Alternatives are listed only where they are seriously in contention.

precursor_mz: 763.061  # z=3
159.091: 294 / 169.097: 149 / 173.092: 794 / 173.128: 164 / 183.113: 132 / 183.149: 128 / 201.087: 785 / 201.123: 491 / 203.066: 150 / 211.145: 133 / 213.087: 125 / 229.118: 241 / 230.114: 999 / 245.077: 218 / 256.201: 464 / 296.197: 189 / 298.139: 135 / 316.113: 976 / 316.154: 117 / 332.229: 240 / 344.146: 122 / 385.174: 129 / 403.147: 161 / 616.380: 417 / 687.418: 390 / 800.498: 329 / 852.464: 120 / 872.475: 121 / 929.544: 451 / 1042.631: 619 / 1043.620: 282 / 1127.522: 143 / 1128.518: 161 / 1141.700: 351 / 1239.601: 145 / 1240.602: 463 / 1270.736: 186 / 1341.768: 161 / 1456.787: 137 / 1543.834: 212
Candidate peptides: {"AEDLDSLSDAEVLELAGNLK(cam)K": 0.70, "AEDLDSLSDAEVLELAGNLKK(cam)": 0.05}
The fragments leave the site open.
Precursor neutral mass: 2286.161 Da
Ion assignments (first sequence):
159.091: 294 (none) / 169.097: 149 (none) / 173.092: 794 (a2) / 173.128: 164 (int SL-CO) / 183.113: 132 (int SL-H2O) / 183.149: 128 (none) / 201.087: 785 (b2) / 201.123: 491 (int SL) / 203.066: 150 (int DS) / 211.145: 133 (none) / 213.087: 125 (none) / 229.118: 241 (int DL) / 230.114: 999 (none) / 245.077: 218 (int ED) / 256.201: 464 (none) / 296.197: 189 (none) / 298.139: 135 (none) / 316.113: 976 (b3) / 316.154: 117 (none) / 332.229: 240 (y2) / 344.146: 122 (int DLD) / 385.174: 129 (none) / 403.147: 161 (int SDAE) / 616.380: 417 (y5) / 687.418: 390 (y6) / 800.498: 329 (y7) / 852.464: 120 (none) / 872.475: 121 (y16(2+)) / 929.544: 451 (y8) / 1042.631: 619 (y9) / 1043.620: 282 (none) / 1127.522: 143 (none) / 1128.518: 161 (none) / 1141.700: 351 (y10) / 1239.601: 145 (none) / 1240.602: 463 (none) / 1270.736: 186 (y11) / 1341.768: 161 (y12) / 1456.787: 137 (y13) / 1543.834: 212 (y14)

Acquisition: Taxon: Cupriavidus metallidurans CH34. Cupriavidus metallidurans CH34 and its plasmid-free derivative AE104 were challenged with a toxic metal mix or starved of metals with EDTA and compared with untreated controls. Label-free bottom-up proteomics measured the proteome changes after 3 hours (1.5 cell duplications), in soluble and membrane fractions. The sample: medium: Tris-buffered mineral salt medium with sodium gluconate. The proteins had been digested by trypsin. Fragmentation: HCD; instrument: Orbitrap Exploris 480.